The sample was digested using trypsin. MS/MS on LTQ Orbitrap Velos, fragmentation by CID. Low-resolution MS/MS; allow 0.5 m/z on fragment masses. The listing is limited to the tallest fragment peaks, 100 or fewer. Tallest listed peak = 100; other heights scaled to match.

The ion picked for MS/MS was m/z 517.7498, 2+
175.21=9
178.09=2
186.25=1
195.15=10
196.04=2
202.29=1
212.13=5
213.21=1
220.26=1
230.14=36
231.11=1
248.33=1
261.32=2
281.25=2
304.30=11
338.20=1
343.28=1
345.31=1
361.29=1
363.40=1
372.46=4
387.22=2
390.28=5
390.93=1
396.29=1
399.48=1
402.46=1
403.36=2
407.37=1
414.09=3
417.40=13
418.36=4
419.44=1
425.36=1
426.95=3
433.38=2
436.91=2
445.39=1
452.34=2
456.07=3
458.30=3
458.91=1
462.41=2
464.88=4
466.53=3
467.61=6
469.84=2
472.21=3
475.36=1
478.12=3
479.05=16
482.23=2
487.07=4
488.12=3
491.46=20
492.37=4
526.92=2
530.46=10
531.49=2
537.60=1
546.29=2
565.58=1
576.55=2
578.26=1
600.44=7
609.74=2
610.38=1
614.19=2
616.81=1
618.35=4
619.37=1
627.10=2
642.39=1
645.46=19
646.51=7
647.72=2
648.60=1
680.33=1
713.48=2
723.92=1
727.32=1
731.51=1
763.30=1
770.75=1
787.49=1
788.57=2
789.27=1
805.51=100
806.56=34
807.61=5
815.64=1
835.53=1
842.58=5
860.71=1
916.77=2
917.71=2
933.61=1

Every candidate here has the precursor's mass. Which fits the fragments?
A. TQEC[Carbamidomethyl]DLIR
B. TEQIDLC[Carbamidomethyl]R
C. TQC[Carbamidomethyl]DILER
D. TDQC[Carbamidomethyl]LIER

Option C, TQC[Carbamidomethyl]DILER. Matches (b and y ions) = 8 for A, 8 for B, 14 for C and 10 for D.

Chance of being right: 0.99
Fragment matches:
- 175.21: y1
- 212.13: b2-H2O
- 230.14: b2
- 304.30: y2
- 390.28: b3
- 403.36: y6^2
- 417.40: y3
- 418.36: y3 iso1
- 530.46: y4
- 531.49: y4 iso1
- 600.44: b5-H2O
- 618.35: b5
- 619.37: b5 iso1
- 645.46: y5
- 646.51: y5 iso1
- 713.48: b6-H2O
- 805.51: y6
- 806.56: y6 iso1
- 842.58: b7-H2O